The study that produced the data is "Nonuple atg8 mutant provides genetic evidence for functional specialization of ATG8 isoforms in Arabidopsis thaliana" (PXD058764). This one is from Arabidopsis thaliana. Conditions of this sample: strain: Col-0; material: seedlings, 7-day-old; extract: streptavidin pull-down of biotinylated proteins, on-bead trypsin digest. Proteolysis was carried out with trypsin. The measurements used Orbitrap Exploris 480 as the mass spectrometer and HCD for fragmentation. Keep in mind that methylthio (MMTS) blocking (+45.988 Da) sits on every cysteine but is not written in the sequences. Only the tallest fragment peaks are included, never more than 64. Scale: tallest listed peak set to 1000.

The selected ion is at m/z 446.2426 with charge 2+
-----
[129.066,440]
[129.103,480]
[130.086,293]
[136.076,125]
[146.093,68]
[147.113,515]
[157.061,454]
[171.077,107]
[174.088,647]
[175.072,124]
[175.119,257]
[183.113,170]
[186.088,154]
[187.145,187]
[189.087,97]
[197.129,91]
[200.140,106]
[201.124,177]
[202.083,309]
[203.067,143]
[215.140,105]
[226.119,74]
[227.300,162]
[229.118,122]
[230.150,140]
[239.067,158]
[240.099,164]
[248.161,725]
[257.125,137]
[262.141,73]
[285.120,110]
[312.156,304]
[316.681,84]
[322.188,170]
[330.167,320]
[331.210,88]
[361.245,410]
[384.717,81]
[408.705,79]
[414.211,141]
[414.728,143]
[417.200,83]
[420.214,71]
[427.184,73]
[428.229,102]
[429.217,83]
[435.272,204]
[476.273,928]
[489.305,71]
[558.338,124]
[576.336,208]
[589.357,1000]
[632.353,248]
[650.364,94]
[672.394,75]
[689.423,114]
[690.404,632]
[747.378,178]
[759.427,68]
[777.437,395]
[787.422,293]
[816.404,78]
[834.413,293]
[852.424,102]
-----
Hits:
- NSTIDLTK (very high)
PTMs: none | Elemental formula: C37H66N10O15 | Theoretical neutral mass: 890.4709 Da | Precursor mass error: -0.3 ppm | Intensity explained: 58% | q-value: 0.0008 | Source protein: Fatty-acid-binding protein 1 (FAP1, Q9M1X2) | Protein positions: 216-223 | Order not shown by the fragments: none
Fragment annotation:
m/z 589.357: y5
m/z 476.273: y4
m/z 248.161: y2
m/z 174.088: a2
m/z 690.404: y6
m/z 147.113: y1
m/z 129.103: y1-H2O
m/z 361.245: y3
m/z 777.437: y7
m/z 330.167: int TID
m/z 202.083: b2
m/z 312.156: int TID-H2O
m/z 130.086: y1-NH3
m/z 187.145: int TI-CO
m/z 201.124: int ID-CO
m/z 230.150: y2-H2O
m/z 229.118: int ID
m/z 285.120: b3-H2O
m/z 171.077: int ST-H2O
m/z 215.140: int TI
m/z 189.087: int ST
m/z 197.129: int TI-H2O
m/z 417.200: int STID
m/z 672.394: y6-H2O
m/z 759.427: y7-H2O